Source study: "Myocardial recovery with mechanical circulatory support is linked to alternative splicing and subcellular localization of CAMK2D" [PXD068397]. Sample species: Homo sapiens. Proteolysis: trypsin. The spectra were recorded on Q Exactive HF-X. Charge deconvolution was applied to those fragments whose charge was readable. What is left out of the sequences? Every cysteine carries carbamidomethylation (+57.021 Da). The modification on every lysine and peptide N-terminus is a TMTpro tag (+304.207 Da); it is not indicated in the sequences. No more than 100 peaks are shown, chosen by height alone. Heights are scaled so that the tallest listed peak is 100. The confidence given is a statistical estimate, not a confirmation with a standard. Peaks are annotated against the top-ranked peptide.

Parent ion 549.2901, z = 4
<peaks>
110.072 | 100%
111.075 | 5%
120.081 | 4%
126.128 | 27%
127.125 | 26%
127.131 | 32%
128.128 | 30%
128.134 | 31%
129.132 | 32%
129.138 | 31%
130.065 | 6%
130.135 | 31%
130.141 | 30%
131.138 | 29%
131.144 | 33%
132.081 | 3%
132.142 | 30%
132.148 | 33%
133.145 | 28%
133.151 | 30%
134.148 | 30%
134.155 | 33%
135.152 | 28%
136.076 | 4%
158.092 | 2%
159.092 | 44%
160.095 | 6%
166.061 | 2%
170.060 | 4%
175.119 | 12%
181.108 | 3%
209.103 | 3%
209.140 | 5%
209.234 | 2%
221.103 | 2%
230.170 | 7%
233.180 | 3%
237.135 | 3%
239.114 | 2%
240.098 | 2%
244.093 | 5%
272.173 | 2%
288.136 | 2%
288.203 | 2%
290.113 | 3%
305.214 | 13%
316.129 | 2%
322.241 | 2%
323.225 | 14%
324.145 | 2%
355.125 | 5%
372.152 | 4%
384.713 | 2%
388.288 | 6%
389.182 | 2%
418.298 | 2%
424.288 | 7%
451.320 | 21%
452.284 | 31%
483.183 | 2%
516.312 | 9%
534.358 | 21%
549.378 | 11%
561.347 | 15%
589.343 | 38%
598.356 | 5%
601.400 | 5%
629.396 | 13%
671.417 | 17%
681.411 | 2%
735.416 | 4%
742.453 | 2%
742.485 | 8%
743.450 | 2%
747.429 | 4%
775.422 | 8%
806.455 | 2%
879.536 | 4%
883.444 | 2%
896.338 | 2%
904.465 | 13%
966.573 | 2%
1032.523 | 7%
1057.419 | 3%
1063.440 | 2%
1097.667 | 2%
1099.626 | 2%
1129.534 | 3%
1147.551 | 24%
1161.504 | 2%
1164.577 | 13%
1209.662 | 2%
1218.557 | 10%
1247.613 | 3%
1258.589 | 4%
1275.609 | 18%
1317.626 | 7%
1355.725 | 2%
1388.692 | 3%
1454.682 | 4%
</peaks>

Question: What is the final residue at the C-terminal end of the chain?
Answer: Lysine [K].

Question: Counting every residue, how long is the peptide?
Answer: Residues: 12.

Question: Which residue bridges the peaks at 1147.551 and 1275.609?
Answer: The separation is 128.058, consistent with glutamine (Q) at residue mass 128.059.

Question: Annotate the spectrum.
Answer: 451.32 -> y1 | 598.36 -> y2 | 735.42 -> y3 | 806.46 -> y4 | 452.28 -> b1 | 589.34 -> b2 | 775.42 -> b3 | 904.47 -> b4 | 1032.52 -> b5 | 1147.55 -> b6 | 1275.61 -> b7 | 1388.69 -> b8 | 534.36 -> y2-CH4SO | 671.42 -> y3-CH4SO | 742.45 -> y4-CH4SO | 1355.73 -> y9-CH4SO | 1129.53 -> b6-H2O | 1258.59 -> b7-NH3 | 424.29 -> a1 | 561.35 -> a2 | 747.43 -> a3 | 1247.61 -> a7 | 181.11 -> int. AH-CO | 209.10 -> int. AH | 244.09 -> int. QD | 288.14 -> int. WE-CO | 316.13 -> int. WE | 324.15 -> int. HW | 372.15 -> int. QDQ | 110.07 -> imm(H) | 120.08 -> imm(F) | 159.09 -> imm(W) | 305.21 -> cleaved tag | 126.13 -> tag reporter | 127.13 -> tag reporter | 127.13 -> tag reporter | 128.13 -> tag reporter | 128.13 -> tag reporter | 129.13 -> tag reporter | 129.14 -> tag reporter | 130.14 -> tag reporter | 130.14 -> tag reporter | 131.14 -> tag reporter | 131.14 -> tag reporter | 132.14 -> tag reporter | 132.15 -> tag reporter | 133.15 -> tag reporter | 133.15 -> tag reporter | 134.15 -> tag reporter | 134.16 -> tag reporter | 135.15 -> tag reporter | 111.08 -> imm(H) isotope | 160.10 -> imm(W) isotope | 743.45 -> y4-CH4SO isotope

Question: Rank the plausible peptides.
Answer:
1) FHWEQDQIAHM[+15.9949]K | 0.99

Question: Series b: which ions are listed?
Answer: b1, b2, b3, b4, b5, b6, b7 and b8.

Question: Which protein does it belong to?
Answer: ATP-binding cassette sub-family F member 2 (ABCF2, Q9UG63), residues 328 to 339.